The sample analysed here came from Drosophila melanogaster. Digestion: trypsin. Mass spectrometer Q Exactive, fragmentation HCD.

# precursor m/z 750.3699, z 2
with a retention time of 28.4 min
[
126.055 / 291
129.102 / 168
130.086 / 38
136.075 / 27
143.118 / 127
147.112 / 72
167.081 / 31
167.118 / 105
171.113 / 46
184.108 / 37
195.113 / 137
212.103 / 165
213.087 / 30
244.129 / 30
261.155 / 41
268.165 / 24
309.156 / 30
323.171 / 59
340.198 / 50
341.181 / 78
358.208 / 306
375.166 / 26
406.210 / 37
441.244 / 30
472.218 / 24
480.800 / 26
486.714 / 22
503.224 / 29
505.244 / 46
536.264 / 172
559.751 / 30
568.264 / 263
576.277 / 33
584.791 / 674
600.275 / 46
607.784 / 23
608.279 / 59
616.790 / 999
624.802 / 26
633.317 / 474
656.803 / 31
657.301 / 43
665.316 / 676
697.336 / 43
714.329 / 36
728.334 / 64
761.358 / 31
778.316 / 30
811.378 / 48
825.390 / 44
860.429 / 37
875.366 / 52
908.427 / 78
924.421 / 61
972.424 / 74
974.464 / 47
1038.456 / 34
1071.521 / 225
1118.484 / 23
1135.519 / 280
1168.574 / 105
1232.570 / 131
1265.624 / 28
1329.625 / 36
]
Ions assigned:
147.11 y1
261.16 y2
358.21 y3
505.24 y4
761.36 y6
924.42 y7
1135.52 y9
568.26 y9²⁺
1232.57 y10
616.79 y10²⁺
1329.63 y11
665.32 y11²⁺
171.11 b2
268.17 b3
129.10 y1-H2O
130.09 y1-NH3
244.13 y2-NH3
340.20 y3-H2O
341.18 y3-NH3
441.24 y4-CH4SO
860.43 y7-CH4SO
974.46 y8-CH4SO
1071.52 y9-CH4SO
1118.48 y9-NH3
536.26 y9-CH4SO²⁺
559.75 y9-NH3²⁺
1168.57 y10-CH4SO
584.79 y10-CH4SO²⁺
608.28 y10-NH3²⁺
1265.62 y11-CH4SO
633.32 y11-CH4SO²⁺
656.80 y11-NH3²⁺
143.12 a2
167.12 internal-PP-CO
184.11 internal-PN-CO
195.11 internal-PP
212.10 internal-PN
309.16 internal-PPN
375.17 internal-PNY
406.21 internal-PPPN
472.22 internal-PPNY
503.22 internal-PNYQ
600.28 internal-PPNYQ
728.33 internal-PPNYQQ
778.32 internal-PNYQQM[+15.9949]
136.08 immonium Y
657.30 y11-NH3²⁺+i
Leading candidate: AVPPPNYQQM[+15.9949]PNK [0.99]
Modified residues: oxidation on M10 | Calculated monoisotopic mass: 1498.7238 Da | Backbone bonds with an ion: 9 of 12 | Protein's organism: Drosophila melanogaster | Cleavage: one end was not made by the enzyme